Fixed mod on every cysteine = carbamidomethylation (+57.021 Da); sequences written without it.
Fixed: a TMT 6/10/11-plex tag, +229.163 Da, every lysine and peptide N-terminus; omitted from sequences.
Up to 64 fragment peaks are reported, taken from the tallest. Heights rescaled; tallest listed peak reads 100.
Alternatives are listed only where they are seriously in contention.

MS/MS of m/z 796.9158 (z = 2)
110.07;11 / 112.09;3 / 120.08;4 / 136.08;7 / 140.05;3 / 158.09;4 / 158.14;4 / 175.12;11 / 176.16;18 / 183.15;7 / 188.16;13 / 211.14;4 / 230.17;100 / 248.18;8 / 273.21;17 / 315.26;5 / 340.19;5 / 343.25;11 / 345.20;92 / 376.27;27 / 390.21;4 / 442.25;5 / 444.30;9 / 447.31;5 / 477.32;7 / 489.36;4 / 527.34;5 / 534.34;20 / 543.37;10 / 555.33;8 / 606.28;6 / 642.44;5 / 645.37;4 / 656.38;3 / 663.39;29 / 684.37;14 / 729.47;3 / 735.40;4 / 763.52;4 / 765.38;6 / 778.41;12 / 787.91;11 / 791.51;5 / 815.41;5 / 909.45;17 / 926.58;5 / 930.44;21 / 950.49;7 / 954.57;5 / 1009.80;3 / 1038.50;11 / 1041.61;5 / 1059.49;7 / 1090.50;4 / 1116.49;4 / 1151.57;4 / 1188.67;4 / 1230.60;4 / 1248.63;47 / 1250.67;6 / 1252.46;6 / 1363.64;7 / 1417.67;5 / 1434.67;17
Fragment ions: 183.15 is internal PL-CO; 211.14 is internal PL; 230.17 is whole tag; 340.19 is internal PLE; 345.20 is b(1); 376.27 is y(1); 442.25 is b(2); 477.32 is y(2); 527.34 is a(3); 534.34 is y(3); 555.33 is b(3); 645.37 is y(4)-H2O; 656.38 is a(4); 663.39 is y(4); 684.37 is b(4); 778.41 is y(5); 787.91 is precursor-H2O++; 815.41 is b(5); 909.45 is y(6); 930.44 is b(6); 1038.50 is y(7); 1059.49 is b(7); 1248.63 is y(9)
Top candidate: DPLEMDEGTK
Reliability: very strong, 99%
Formula: C62[13C]8H115N13[15N]2O24S
Precursor mass error: +0.1 ppm
Matched intensity: 63%
Backbone bonds with an ion: 9 of 9
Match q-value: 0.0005
Protein match: Caffeoyl-CoA O-methyltransferase (NEMVEDRAFT_v1g25565, A7RZ56)
Taxon: Nematostella vectensis

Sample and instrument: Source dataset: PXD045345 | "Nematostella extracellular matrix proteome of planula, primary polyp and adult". The sample under study is from Nematostella vectensis. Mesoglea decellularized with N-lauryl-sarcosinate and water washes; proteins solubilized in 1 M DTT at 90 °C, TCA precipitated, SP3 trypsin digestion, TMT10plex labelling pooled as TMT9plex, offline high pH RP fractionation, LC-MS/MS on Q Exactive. The sample: material: decellularized mesoglea (extracellular matrix). The protease here was trypsin. Run on Q Exactive.